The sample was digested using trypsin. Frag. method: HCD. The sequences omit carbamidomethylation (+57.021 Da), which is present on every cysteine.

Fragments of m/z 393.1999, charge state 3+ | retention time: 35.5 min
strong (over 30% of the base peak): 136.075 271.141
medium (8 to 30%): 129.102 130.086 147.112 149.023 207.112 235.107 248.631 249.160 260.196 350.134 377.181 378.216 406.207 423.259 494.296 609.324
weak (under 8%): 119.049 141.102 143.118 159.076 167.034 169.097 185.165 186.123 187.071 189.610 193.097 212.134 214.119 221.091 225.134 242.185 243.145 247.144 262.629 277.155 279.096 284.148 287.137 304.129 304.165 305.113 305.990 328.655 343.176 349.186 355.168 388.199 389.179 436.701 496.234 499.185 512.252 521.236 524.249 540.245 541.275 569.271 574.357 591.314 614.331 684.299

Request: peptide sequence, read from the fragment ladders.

The precursor appears at m/z 393.1999 with charge 3+; its neutral mass is 1176.578 Da.

The y ladder begins at 19.018 (water plus a proton) and is read from the C-terminus:
y1 147.112: +128.094 = K
y2 260.196: +113.084 = L/I
y3 423.259: +163.063 = Y
y4 494.296: +71.037 = A
y5 609.324: +115.028 = D
Remainder from the last y ion to MH+: 568.26 = a gap, not read here

Stepping through the b ions from the N-terminus, beginning from a proton (1.007):
b2 186.123: +185.116 = perhaps G + K (order unknown)
b3 243.145: +57.022 = G
b4 406.207: +163.062 = Y
b5 569.271: +163.064 = Y
b6 684.299: +115.028 = D

From these steps alone: [185.116 Da]GYYDAYLK. L is written for L/I.

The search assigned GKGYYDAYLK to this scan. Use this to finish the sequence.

Gap 185.116 -> GK (185.116)
Total: 1176.582 Da calculated, 1176.578 Da from the precursor.

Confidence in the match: 0.99
Peaks accounted for: 147.112 y1 | 260.196 y2 | 423.259 y3 | 212.134 y3++ | 494.296 y4 | 609.324 y5 | 186.123 b2 | 243.145 b3 | 406.207 b4 | 569.271 b5 | 684.299 b6 | 129.102 y1-H2O | 130.086 y1-NH3 | 242.185 y2-H2O | 591.314 y5-H2O | 169.097 b2-NH3 | 225.134 b3-H2O | 388.199 b4-H2O | 389.179 b4-NH3 | 378.216 a4 | 541.275 a5 | 159.076 int DA-CO | 187.071 int DA | 193.097 int GY-CO | 207.112 int AY-CO | 221.091 int GY | 235.107 int AY | 249.160 int YL-CO | 277.155 int YL | 279.096 int YD | 349.186 int KGY | 350.134 int YDA | 499.185 int GYYD | 512.252 int KGYY | 136.075 imm(Y)